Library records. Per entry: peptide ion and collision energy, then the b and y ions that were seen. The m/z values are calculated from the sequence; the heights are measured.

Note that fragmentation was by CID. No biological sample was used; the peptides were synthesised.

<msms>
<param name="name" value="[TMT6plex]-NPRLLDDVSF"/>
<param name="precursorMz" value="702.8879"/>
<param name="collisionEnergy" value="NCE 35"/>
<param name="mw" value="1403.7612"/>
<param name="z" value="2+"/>
<x>253.118 344.213 412.271 469.785 527.298 576.832 597.367 620.348 710.451 938.562 1053.589 1061.563 1152.657</x>
<intensity>0.02 0.07 0.03 0.45 1.00 0.11 0.02 0.15 0.02 0.01 0.04 0.07 0.04</intensity>
<ann>"y2" "b1" "b5^2" "b6^2" "b7^2" "b8^2" "b3" "b9^2" "b4" "b6" "b7" "y9" "b8"</ann>
</msms>

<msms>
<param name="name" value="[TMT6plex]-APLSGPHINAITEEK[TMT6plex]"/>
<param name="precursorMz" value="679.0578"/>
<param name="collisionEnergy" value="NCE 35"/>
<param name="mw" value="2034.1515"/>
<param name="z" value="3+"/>
<x>301.207 376.276 445.258 501.800 505.318 511.344 558.822 594.340 598.376 634.361 642.361 650.882 655.398 701.406 719.399 735.409 752.450 765.927 830.449 848.493 867.983 889.509 919.530 1002.593 1033.573 1146.657</x>
<intensity>0.04 0.09 0.44 0.28 0.16 0.04 0.47 1.00 0.04 0.19 0.07 0.48 0.12 0.08 0.02 0.58 0.02 0.12 0.15 0.24 0.11 0.07 0.13 0.02 0.24 0.05</intensity>
<ann>"b1" "y1" "b7^2" "b8^2" "y2" "b3" "b9^2" "b10^2" "b4" "y3" "y9^2" "b11^2" "b5" "b12^2" "y11^2" "y4" "b6" "b13^2" "b14^2" "y5" "y14^2" "b7" "y6" "b8" "y7" "y8"</ann>
</msms>

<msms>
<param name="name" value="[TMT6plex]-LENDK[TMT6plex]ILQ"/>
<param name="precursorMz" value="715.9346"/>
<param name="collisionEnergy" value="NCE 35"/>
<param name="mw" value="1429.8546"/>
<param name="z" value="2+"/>
<x>343.254 472.297 480.290 529.816 544.811 586.340 642.900 701.367 730.502 845.529 959.572 1058.625 1088.615 1171.709</x>
<intensity>0.14 0.18 0.01 0.56 0.01 0.90 1.00 0.61 0.37 0.05 0.11 0.02 0.10 0.03</intensity>
<ann>"b1" "b2" "y6^2" "b5^2" "y7^2" "b3" "b7^2" "b4" "y4" "y5" "y6" "b5" "y7" "b6"</ann>
</msms>

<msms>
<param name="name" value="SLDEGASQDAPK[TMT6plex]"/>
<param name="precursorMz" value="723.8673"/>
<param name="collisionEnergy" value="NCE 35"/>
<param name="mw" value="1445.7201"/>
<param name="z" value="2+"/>
<x>316.150 376.276 445.193 473.328 501.775 502.214 544.366 566.296 573.251 623.809 659.393 660.284 680.351 787.451 788.342 874.483 903.369 945.520 974.406 1002.542 1246.611</x>
<intensity>0.03 0.06 0.03 1.00 0.02 0.02 0.26 0.05 0.09 0.13 0.31 0.11 0.04 0.11 0.12 0.28 0.15 0.03 0.38 0.10 0.01</intensity>
<ann>"b3" "y1" "b4" "y2" "y8^2" "b5" "y3" "y9^2" "b6" "y10^2" "y4" "b7" "y11^2" "y5" "b8" "y6" "b9" "y7" "b10" "y8" "y10"</ann>
</msms>

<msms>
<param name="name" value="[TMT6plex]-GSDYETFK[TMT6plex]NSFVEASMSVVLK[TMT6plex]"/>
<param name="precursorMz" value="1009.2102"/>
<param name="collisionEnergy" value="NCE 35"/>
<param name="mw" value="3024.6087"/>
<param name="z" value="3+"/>
<x>344.252 374.224 376.276 489.251 496.804 588.428 596.844 652.314 687.497 693.869 719.912 750.890 763.429 774.529 781.357 794.406 820.450 867.941 882.404 905.569 917.475 981.996 992.601 999.079 1017.515 1029.473 1061.031 1063.638 1072.613 1123.137 1126.551 1170.067 1187.658 1192.681 1219.601 1269.135 1291.749 1325.677 1326.703 1370.219 1386.731 1438.818 1500.773 1525.850 1639.893</x>
<intensity>0.02 0.02 0.42 0.69 0.02 0.31 0.02 0.07 0.22 0.18 0.07 0.24 0.04 0.33 0.22 0.18 0.04 0.27 0.11 0.24 0.64 0.82 0.51 0.07 0.24 0.07 0.42 0.33 0.07 0.07 0.29 0.18 0.07 0.24 0.22 1.00 0.11 0.20 0.36 0.04 0.07 0.09 0.04 0.04 0.02</intensity>
<ann>"y4^2" "b2" "y1" "b3" "y7^2" "y3" "y9^2" "b4" "y4" "b8^2" "y11^2" "b9^2" "y12^2" "y5" "b5" "b10^2" "y13^2" "b11^2" "b6" "y6" "b12^2" "b13^2" "y7" "y14^2" "b14^2" "b7" "b15^2" "y8" "y15^2" "y16^2" "b16^2" "b17^2" "y17^2" "y9" "b18^2" "b19^2" "y10" "b20^2" "y19^2" "y20^2" "b8" "y11" "b9" "y12" "y13"</ann>
</msms>

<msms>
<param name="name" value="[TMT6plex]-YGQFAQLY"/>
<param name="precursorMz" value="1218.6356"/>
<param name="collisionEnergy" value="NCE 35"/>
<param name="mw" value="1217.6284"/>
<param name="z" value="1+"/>
<x>393.234 450.255 578.314 725.382 796.419 924.478 1037.562</x>
<intensity>0.04 0.04 0.21 0.28 0.36 1.00 0.81</intensity>
<ann>"b1" "b2" "b3" "b4" "b5" "b6" "b7"</ann>
</msms>